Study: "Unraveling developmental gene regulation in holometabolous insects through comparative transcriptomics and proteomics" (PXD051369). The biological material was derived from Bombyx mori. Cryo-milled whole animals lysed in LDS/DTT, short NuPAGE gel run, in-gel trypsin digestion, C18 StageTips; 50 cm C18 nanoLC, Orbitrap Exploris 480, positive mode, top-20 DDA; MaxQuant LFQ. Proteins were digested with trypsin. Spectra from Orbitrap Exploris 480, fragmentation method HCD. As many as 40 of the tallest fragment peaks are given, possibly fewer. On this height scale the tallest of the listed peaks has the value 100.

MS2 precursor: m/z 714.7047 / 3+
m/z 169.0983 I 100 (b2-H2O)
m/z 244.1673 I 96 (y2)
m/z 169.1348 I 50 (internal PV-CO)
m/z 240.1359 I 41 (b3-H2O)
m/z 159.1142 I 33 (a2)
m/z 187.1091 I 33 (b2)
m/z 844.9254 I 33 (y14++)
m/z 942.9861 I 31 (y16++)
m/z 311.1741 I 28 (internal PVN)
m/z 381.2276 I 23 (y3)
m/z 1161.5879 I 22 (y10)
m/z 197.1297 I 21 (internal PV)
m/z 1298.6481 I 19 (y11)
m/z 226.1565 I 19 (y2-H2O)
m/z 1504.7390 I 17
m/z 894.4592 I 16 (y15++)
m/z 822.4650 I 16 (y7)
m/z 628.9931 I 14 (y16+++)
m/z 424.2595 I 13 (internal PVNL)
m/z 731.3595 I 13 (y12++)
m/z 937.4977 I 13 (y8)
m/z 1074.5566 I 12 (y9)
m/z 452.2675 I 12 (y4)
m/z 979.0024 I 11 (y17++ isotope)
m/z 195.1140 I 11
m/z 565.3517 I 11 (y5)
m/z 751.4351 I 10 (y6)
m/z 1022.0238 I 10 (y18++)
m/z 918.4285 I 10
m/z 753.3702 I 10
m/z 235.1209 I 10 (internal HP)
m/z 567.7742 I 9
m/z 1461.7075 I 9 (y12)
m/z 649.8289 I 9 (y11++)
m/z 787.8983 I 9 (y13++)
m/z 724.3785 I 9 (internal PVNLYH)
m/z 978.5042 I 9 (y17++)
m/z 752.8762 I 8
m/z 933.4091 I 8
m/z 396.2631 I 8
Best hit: VSAPVNLYHSHDAWLAHPK
Confidence: 99%
Lower-ranked matches: none in contention
Modifications: none; Chemical formula: C99H144N28O26; Theoretical neutral mass: 2141.0807 Da; Explained intensity: 90%; Bond coverage: 17 of 18; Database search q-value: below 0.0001; Order not fixed by the main ion series: P18-K19